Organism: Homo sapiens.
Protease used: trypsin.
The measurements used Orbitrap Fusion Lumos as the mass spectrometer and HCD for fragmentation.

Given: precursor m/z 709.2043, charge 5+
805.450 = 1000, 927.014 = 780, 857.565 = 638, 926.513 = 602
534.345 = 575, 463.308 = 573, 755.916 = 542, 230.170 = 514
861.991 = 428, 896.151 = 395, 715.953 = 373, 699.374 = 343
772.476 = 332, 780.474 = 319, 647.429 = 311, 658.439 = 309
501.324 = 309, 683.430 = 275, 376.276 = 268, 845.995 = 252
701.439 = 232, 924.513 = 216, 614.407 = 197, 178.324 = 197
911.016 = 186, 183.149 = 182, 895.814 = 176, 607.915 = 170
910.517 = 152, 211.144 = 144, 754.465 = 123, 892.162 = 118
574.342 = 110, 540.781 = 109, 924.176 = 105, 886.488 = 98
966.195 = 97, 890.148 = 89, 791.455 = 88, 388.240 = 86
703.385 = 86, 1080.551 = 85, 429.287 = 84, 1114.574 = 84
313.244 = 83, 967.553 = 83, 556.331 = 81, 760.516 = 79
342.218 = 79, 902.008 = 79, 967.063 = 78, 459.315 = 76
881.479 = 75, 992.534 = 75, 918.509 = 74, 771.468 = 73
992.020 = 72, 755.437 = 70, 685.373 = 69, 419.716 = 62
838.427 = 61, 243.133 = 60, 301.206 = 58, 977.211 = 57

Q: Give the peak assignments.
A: 805.450 b13^2, 927.014 b15^2 M+1, 857.565 y6, 926.513 b15^2, 534.345 y3, 463.308 y2, 755.916 b12^2, 230.170 tag ion, 861.991 b14^2, 896.151 b20^3 M+1, 715.953 y9^2, 699.374 b11^2, 772.476 b6, 780.474 y10^2, 647.429 y4, 658.439 y8^2, 501.324 b3, 683.430 b5-H2O, 376.276 y1, 845.995 y11^2, 701.439 b5, 924.513 y20^3 M+1, 614.407 b4, 911.016 y12^2 M+1, 183.149 PL-CO internal, 895.814 b20^3, 607.915 y7^2, 910.517 y12^2, 211.144 PL internal, 754.465 b6-H2O, 574.342 DTK[TMT6plex] internal, 924.176 y20^3, 388.240 b2, 703.385 EDTK[TMT6plex] internal, 429.287 y6^2, 556.331 DTK[TMT6plex]-H2O internal, 760.516 y5, 902.008 y12-NH3^2, 967.063 y13^2, 459.315 TK[TMT6plex] internal, 771.468 y10-H2O^2, 243.133 IE internal, 301.206 b1

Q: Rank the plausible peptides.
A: [TMT6plex]-ASLLSAPPC[Carbamidomethyl]RDIVIEMEDTK[TMT6plex]PLLASK[TMT6plex]
Match probability: 99%

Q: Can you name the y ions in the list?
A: y1, y2, y3, y4, y5, y6, y7, y8, y9, y10, y11, y12, y13 and y20.

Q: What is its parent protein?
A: Myoferlin (MYOF, Q9NZM1), residues 1417 to 1442.

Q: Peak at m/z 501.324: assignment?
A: The signal at m/z 501.324 corresponds to b3, namely the first 3 residues (ASL), charge 1+.

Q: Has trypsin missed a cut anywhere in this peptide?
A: Yes: after R10 (1 in all).